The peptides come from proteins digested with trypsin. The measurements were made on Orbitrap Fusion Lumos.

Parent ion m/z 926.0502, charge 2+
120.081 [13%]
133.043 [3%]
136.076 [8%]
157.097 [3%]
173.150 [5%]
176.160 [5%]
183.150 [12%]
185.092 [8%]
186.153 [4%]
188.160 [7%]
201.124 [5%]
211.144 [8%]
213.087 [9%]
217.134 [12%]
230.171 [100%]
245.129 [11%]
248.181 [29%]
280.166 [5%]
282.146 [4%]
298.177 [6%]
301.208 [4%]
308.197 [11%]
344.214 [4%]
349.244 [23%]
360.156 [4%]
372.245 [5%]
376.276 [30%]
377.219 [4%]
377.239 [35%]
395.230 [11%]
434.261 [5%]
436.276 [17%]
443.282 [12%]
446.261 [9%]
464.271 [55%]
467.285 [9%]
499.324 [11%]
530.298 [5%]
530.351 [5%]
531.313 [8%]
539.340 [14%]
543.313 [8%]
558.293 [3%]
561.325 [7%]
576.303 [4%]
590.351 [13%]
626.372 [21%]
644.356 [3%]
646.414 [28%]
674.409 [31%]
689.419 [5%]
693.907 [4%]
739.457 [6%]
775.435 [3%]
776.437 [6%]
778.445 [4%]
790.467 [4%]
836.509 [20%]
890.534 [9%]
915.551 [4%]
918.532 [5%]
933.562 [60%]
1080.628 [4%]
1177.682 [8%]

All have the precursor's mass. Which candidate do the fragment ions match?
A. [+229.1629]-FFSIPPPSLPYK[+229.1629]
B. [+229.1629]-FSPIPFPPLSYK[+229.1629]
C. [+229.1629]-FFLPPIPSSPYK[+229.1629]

B, i.e. [+229.1629]-FSPIPFPPLSYK[+229.1629].

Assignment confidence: 99%
Assignments: 230.171 cleaved tag | 933.562 y6 | 464.271 b2 | 377.239 b1 | 674.409 b4 | 376.276 y1 | 646.414 a4 | 349.244 a1 | 626.372 y3 | 836.509 y5 | 436.276 a2 | 539.340 y2 | 120.081 immonium F | 217.134 internal-PF-CO | 183.150 internal-PI-CO | 395.230 internal-SPIP | 308.197 internal-PIP | 245.129 internal-PF | 467.285 y6++ | 446.261 b2-H2O | 890.534 a6 | 136.076 immonium Y | 211.144 internal-PI | 185.092 internal-SP | 543.313 b3-H2O | 1177.682 y8 | 561.325 b3 | 739.457 y4 | 298.177 internal-SPI | 918.532 b6 | 280.166 internal-SPI-H2O | 201.124 internal-LS | 1080.628 y7 | 915.551 y6-H2O | 157.097 internal-SP-CO | 558.293 internal-PPLSY